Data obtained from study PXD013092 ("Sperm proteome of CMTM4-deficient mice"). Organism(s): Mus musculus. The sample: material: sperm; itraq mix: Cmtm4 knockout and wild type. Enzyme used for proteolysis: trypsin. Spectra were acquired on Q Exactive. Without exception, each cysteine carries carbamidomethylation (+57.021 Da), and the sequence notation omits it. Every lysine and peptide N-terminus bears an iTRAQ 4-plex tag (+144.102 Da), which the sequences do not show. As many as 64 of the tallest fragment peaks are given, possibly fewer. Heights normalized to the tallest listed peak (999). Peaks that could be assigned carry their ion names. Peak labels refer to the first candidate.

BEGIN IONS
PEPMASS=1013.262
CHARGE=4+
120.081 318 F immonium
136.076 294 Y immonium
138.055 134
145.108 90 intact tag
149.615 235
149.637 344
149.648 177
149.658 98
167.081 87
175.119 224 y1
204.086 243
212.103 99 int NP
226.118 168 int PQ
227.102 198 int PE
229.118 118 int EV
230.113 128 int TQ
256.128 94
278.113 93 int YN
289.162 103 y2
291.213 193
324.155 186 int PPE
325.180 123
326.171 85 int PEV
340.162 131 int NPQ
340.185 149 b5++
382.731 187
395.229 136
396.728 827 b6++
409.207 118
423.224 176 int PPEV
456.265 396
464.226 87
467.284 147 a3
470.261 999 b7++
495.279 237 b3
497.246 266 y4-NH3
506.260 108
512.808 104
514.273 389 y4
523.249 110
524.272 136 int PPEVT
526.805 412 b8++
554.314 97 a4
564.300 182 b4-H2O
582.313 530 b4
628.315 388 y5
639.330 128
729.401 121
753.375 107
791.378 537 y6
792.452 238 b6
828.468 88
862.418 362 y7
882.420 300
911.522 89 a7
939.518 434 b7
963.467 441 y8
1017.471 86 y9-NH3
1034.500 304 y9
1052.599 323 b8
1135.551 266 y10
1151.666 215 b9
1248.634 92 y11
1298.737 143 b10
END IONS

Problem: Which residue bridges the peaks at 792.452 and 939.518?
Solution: The step is 147.066; phenylalanine (F) has residue mass 147.068 and matches it.

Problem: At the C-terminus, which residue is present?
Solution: Arginine, symbol R.

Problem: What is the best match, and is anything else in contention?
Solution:
1. NVHSPLFLVFPPEVTTQEYQTTELTATAYNPQNR - 99%

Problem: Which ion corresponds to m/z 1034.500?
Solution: The signal at m/z 1034.500 is annotated y9: the last 9 residues (ATAYNPQNR), charge 1+.

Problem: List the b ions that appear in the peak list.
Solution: b3, b4, b5, b6, b7, b8, b9 and b10.